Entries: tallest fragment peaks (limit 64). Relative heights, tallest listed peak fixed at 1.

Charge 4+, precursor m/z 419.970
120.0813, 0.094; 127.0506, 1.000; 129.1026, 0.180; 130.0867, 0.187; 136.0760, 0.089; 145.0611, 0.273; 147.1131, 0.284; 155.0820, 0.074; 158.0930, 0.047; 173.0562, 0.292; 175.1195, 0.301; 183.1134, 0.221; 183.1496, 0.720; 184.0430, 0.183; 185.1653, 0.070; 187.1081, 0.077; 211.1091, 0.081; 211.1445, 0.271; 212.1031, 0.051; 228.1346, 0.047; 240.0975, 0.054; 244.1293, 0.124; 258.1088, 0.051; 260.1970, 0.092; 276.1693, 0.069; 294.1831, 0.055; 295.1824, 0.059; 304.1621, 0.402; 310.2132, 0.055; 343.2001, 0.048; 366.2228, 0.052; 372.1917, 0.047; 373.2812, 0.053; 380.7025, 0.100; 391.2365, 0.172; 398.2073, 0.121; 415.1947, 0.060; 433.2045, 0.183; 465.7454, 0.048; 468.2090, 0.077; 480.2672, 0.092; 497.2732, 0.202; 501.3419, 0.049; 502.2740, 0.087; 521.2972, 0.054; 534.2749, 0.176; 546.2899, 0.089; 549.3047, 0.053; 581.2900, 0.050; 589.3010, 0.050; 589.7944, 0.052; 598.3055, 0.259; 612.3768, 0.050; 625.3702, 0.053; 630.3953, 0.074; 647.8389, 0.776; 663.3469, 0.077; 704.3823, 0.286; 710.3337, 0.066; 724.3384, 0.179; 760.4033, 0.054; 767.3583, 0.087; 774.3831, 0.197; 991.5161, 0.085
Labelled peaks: 175.12 (y1), 304.16 (y2), 433.20 (y3), 546.29 (y4), 774.38 (y6), 465.75 (y7++), 534.27 (y8++), 598.31 (y9++), 647.84 (y10++), 704.38 (y11++), 502.27 (y12+++), 173.06 (b2), 158.09 (y1-NH3), 415.19 (y3-H2O), 589.30 (y9-H2O++), 589.79 (y9-NH3++), 145.06 (a2), 310.21 (internal PIV), 521.30 (internal VQHR)
ID: GDPIVQHRPMLEER, almost certain
Modifications: none
Elemental formula: C71H117N23O22S
Explained intensity: 38%
Backbone bonds with an ion: 11 of 13
Source protein: Signal transducer and activator of transcription 3 (STAT3, P40763)
Organism: Homo sapiens
Order taken from the database: G1-D2, P9-M10

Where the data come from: Species sampled: Homo sapiens. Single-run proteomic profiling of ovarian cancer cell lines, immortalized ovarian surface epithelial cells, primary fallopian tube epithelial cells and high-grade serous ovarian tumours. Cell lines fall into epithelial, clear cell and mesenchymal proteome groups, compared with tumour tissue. Sample details: material: high-grade serous ovarian tumour tissue; clinical group: high-grade serous ovarian cancer. Protein cleavage by trypsin. Fragmentation by HCD.